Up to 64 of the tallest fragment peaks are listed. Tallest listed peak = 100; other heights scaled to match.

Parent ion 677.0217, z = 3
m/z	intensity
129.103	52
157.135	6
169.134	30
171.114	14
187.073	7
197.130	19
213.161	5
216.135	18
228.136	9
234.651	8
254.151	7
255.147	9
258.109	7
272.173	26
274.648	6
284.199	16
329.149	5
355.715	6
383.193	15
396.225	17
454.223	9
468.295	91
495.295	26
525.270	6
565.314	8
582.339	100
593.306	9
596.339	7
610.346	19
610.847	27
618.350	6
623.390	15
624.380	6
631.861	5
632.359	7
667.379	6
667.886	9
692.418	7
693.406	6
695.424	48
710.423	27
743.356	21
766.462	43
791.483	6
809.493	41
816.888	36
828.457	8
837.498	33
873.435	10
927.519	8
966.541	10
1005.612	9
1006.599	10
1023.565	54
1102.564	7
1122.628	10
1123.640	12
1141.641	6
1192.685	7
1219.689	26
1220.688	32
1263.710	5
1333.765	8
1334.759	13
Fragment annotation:
129.103: y1-H2O
171.114: b2
284.199: b3
743.356: y15^2
816.888: y16^2
873.435: y17^2
Sequence: VALLFGGQSGEHEVSVNSAK, 0.60 or anything else, 0.40
Measured neutral mass: 2028.043 Da
Probably co-isolated: VSKPGLQVPVGEAAINPVPR/3 at m/z 676.73, with y2 272.173, y4 468.295, y5 582.339, y6 695.424, b7 710.423, y7 766.462, b8 809.493, y8 837.498, y9 966.541, b10 1005.612, y10 1023.565, y11 1122.628, y12 1219.689, b14 1333.765

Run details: The sample originates from Acididesulfobacillus acetoxydans. The sample: strain: DSM 29876; material: cells; medium: anoxic basal medium with glycerol and yeast extract; time: mid-exponential phase; treatment: nitrate as electron acceptor (20 mM nitrate). Protease: trypsin. Acquisition: HCD on Orbitrap Exploris 480.